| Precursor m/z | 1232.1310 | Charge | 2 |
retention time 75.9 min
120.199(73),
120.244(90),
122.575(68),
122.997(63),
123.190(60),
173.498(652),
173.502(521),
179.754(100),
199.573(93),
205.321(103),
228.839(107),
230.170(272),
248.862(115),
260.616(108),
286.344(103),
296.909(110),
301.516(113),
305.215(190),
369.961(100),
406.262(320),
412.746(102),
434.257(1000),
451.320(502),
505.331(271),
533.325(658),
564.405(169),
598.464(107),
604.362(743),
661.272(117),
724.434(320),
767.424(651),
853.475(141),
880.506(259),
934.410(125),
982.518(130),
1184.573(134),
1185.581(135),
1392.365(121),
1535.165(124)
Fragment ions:
* 305.215 = cleaved tag
* 406.262 = a1
* 434.257 = b1
* 451.320 = y1
* 505.331 = a2
* 533.325 = b2
* 564.405 = y2
* 604.362 = b3
* 724.434 = y3
* 767.424 = b4
* 853.475 = y4
* 880.506 = b5
* 982.518 = y5
* 1184.573 = y7
* 1185.581 = y7 iso1
Peptide candidates:
1. (+304.21)-EVAYLGNEVSDEEC(+57.02)LK(+304.21) (high, 99%)
PTMs: a TMTpro tag on the N-terminus, carbamidomethylation on C14 and a TMTpro tag on K16
Chemical formula: C94[13C]14H173N21[15N]4O37S
Precursor mass error: -0.9 ppm
Matched intensity: 61%
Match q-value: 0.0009
Species: Rattus norvegicus
Precursor neutral mass: 2462.247 Da

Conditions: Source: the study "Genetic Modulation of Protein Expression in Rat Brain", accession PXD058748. Source organism: Rattus norvegicus. Conditions of this sample: material: whole brain. The digestion used trypsin. Recorded with HCD fragmentation (instrument: Orbitrap Fusion).